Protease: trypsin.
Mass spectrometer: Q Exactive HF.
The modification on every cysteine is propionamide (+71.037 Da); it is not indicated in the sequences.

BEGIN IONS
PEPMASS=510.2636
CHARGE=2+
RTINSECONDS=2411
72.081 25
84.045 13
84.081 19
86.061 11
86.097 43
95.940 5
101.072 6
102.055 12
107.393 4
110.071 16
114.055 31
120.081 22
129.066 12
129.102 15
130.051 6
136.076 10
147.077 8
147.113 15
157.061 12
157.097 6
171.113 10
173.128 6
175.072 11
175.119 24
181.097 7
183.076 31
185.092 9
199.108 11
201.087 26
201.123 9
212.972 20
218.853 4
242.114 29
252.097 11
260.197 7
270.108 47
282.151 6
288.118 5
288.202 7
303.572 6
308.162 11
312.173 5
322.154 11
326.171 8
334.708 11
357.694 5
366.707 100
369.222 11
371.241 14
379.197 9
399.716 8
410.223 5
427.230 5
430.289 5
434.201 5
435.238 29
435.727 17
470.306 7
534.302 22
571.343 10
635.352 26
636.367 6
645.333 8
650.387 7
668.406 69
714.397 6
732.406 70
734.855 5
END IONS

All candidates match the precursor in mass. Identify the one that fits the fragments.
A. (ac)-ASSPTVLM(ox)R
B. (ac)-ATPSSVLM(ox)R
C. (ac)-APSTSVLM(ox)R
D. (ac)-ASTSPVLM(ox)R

Answer A: (ac)-ASSPTVLM(ox)R. The b and y ion matches total 11 for A, 5 for B, 5 for C and 7 for D.

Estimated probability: 99%
Explained peaks: 366.71: y6^2 | 732.41: y6 | 668.41: y6-CH4SO | 270.11: b3-H2O | 86.10: L/I immonium | 183.08: b2-H2O | 114.06: b1 | 435.24: y3 | 201.09: b2 | 635.35: y5 | 72.08: V immonium | 175.12: y1 | 534.30: y4 | 371.24: y3-CH4SO | 157.06: internal-SS-H2O | 86.06: a1 | 175.07: internal-SS | 199.11: internal-PT | 334.71: y6-CH4SO^2 | 322.15: y2 | 171.11: internal-PT-CO | 185.09: internal-SP | 201.12: internal-TV | 147.08: internal-SS-CO | 181.10: internal-PT-H2O | 470.31: y4-CH4SO | 714.40: y6-H2O | 173.13: internal-TV-CO | 157.10: internal-SP-CO | 288.12: b3 | 410.22: y7^2